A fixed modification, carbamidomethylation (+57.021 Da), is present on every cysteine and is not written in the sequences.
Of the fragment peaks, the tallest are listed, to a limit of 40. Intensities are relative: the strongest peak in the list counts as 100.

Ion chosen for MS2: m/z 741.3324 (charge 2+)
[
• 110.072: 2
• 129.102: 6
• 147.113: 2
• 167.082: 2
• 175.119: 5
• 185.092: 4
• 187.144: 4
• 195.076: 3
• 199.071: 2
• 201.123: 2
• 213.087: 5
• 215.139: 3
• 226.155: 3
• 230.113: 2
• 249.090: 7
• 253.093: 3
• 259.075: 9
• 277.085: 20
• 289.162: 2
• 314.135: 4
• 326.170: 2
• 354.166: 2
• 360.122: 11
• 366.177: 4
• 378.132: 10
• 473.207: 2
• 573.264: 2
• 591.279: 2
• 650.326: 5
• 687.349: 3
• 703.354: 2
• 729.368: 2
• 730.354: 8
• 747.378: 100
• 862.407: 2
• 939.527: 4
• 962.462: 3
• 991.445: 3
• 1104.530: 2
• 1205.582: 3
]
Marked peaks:
y1	175.119
internal TL-CO	187.144
b2-CH4SO	213.087
internal TL	215.139
a2	249.090
b2-H2O	259.075
b2	277.085
y2	289.162
b3-CH4SO	314.135
b3-H2O	360.122
b3	378.132
b4-H2O	473.207
internal PPTYN	573.264
y5	650.326
y6-H2O	729.368
y6-NH3	730.354
y6	747.378
y7	862.407
y8	991.445
y9	1104.530
y10	1205.582
Best match: M[+15.9949]ETLEDPPTYNR
Confidence: 99%
Calculated mass: 1480.6504 Da
Error: -0.1 ppm
Bonds covered: 8 of 11
Neutral mass: 1480.650 Da
Order taken from the database: M1-E2, P8-Y10

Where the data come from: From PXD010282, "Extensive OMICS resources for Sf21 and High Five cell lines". The study's record names Spodoptera frugiperda and Trichoplusia ni. Sample conditions: strain: Sf21; material: cells; extract: tryptic peptides, high pH reversed-phase prefractionated; method: MaxQuant Andromeda peak list, HCD FTMS. Proteolysis: trypsin. Multiply charged fragments may be listed at their singly charged m/z, since the data were charge-deconvoluted.